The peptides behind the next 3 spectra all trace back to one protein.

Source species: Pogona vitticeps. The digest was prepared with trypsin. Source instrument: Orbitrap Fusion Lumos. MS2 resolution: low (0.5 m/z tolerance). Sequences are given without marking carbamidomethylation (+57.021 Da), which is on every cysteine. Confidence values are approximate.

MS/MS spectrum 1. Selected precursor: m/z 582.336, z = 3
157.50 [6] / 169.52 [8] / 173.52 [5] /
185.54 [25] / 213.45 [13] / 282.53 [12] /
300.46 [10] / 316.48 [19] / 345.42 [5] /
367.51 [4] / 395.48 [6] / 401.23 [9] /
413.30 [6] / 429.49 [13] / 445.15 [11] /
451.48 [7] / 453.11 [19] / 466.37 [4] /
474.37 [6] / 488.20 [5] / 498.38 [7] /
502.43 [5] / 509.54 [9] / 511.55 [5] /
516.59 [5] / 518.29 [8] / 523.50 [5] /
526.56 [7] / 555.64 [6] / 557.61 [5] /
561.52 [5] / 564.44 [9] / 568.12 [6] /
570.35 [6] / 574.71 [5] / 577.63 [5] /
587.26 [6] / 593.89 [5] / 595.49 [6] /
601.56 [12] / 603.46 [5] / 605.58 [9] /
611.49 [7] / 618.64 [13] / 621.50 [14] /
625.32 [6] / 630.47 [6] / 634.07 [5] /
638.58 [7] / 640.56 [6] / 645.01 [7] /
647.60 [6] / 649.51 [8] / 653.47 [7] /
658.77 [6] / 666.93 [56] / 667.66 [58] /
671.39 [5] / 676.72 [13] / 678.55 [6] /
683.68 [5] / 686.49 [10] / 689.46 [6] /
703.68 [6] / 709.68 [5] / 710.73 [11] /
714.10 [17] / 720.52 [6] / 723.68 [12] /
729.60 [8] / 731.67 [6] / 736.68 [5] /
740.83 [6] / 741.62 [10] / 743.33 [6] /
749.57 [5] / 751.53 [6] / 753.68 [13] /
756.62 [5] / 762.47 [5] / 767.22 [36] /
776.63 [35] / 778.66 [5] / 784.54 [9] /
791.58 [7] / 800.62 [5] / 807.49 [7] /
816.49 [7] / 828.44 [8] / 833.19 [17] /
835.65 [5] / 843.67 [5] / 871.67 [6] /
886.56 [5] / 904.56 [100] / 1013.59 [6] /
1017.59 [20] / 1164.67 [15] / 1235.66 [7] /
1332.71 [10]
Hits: {"LVSLPAFLPSDSSKKR": "near certain, 99%"}
Fragment assignments: 904.56 -> y8; 666.93 -> y12²⁺; 767.22 -> y14²⁺; 1017.59 -> y9; 453.11 -> y8²⁺; 1164.67 -> y10; 618.64 -> y11²⁺; 723.68 -> y13²⁺; 445.15 -> y12³⁺; 1332.71 -> y12; 509.54 -> y9²⁺; 605.58 -> b12-H2O²⁺ or y5; 518.29 -> y4; 1235.66 -> y11; 807.49 -> y7; 816.49 -> y15²⁺; 720.52 -> y6; 886.56 -> y8-H2O

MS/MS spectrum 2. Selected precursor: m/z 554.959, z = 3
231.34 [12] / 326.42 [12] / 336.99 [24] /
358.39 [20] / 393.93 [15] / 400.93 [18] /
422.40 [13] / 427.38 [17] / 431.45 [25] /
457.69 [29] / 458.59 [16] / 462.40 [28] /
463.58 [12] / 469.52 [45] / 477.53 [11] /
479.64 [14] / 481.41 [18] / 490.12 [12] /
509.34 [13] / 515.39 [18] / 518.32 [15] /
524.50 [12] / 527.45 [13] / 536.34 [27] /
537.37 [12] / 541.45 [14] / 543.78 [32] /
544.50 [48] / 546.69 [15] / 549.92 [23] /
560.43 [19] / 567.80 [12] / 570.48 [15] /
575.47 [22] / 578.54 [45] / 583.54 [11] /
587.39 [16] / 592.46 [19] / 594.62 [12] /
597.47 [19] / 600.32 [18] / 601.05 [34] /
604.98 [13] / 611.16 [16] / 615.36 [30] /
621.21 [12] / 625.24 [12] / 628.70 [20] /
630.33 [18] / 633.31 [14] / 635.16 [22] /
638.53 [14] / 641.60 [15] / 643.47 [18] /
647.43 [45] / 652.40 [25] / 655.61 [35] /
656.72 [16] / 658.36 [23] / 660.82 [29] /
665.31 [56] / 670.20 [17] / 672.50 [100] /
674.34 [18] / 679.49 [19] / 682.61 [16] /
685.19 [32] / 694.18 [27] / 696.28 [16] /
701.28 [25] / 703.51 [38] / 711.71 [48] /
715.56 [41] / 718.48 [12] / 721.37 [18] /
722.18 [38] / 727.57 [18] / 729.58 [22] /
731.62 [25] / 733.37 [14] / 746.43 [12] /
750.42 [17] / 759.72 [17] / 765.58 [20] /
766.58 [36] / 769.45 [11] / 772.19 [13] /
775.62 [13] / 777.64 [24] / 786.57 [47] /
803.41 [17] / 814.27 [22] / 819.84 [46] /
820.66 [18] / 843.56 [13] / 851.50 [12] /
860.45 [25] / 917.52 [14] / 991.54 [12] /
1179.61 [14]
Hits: {"LQGGKDFNMPLSISR": "near certain, 99%"}
Fragment assignments: 672.50 -> y6; 711.71 -> y13²⁺; 462.40 -> y4; 701.28 -> b13²⁺; 860.45 -> b8; 575.47 -> y5; 803.41 -> y7; 1179.61 -> y10; 917.52 -> y8; 775.62 -> y14²⁺; 991.54 -> b9; 463.58 -> y4 M+1; 746.43 -> b7

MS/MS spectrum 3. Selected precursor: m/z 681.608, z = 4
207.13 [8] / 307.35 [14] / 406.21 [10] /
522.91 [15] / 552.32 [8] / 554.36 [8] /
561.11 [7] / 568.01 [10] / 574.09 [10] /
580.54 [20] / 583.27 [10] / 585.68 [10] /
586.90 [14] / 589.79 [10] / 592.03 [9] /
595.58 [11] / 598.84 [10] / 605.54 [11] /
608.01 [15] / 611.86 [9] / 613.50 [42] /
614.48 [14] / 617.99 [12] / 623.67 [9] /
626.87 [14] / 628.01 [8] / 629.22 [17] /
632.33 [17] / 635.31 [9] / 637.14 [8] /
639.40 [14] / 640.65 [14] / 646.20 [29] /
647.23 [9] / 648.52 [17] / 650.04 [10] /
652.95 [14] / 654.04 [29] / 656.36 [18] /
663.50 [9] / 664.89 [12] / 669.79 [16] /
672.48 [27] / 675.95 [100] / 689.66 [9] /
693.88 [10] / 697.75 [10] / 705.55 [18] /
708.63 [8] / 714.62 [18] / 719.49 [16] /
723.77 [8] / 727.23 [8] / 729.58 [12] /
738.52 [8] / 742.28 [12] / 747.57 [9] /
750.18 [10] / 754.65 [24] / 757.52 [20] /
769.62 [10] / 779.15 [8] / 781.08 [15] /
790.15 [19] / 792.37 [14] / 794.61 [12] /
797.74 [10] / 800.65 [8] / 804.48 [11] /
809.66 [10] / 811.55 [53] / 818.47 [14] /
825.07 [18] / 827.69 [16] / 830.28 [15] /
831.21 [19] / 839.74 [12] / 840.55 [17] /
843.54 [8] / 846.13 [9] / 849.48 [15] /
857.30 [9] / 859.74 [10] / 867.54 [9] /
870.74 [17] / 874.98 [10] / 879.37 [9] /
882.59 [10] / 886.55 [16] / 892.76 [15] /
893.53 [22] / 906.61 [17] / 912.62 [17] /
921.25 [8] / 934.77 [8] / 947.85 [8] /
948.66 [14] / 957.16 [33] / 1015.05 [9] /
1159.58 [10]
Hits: {"YAPDKTSTVLSKHSQPATPTPVQNR": "near certain, 99%"}
Fragment assignments: 811.55 -> y7; 613.50 -> y5; 957.16 -> b18²⁺; 714.62 -> y6; 912.62 -> y8; 906.61 -> b17²⁺; 781.08 -> y14²⁺; 614.48 -> y5 M+1; 207.13 -> a2

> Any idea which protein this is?
PDZ and LIM domain protein 7 (PDLIM7, A0ABM5FKV2).

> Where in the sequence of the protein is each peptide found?
LQGGKDFNMPLSISR (21-35), LVSLPAFLPSDSSKKR (194-209), YAPDKTSTVLSKHSQPATPTPVQNR (301-325).

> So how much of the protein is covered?
The coverage comes to 56 of 520 residues, or 11%.